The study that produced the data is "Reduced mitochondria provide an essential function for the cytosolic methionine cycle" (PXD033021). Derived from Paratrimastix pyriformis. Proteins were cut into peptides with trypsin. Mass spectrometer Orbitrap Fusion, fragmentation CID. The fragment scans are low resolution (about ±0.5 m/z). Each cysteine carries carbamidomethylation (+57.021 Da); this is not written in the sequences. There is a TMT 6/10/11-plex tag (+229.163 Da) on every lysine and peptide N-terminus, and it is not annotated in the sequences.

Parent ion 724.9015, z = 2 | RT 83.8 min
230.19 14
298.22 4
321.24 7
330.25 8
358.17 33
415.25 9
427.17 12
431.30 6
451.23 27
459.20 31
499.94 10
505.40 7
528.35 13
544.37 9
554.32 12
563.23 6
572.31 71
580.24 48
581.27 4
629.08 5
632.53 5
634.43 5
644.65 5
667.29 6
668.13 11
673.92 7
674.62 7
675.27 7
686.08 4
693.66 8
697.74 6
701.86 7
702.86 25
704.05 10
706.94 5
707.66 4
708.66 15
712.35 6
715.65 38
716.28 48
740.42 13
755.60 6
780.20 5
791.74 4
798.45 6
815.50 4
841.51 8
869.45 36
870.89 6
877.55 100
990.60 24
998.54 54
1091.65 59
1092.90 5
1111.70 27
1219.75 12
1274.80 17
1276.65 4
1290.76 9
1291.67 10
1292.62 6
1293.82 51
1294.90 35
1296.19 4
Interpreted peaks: 330.25 = a_1, 358.17 = b_1, 431.30 = a_2, 451.23 = y_3, 459.20 = b_2, 544.37 = a_3, 554.32 = b_3-H2O, 563.23 = y_4-NH3, 572.31 = b_3, 580.24 = y_4, 581.27 = y_4+i, 712.35 = a_5, 716.28 = parent-H2O²⁺, 740.42 = b_5, 841.51 = a_6, 869.45 = b_6, 877.55 = y_7, 990.60 = y_8, 998.54 = b_7, 1091.65 = y_9, 1111.70 = b_8, 1274.80 = b_9
Rank 1: QTLPAEELYR
How sure: very strong, 99%
Modified residues: only the fixed ones
Theoretical neutral mass: 1447.7874 Da
Precursor error: +0.7 ppm
Intensity explained: 60%
Bonds covered: 8 of 9
Precursor neutral mass: 1447.788 Da
Order not fixed by the main ion series: P4-A5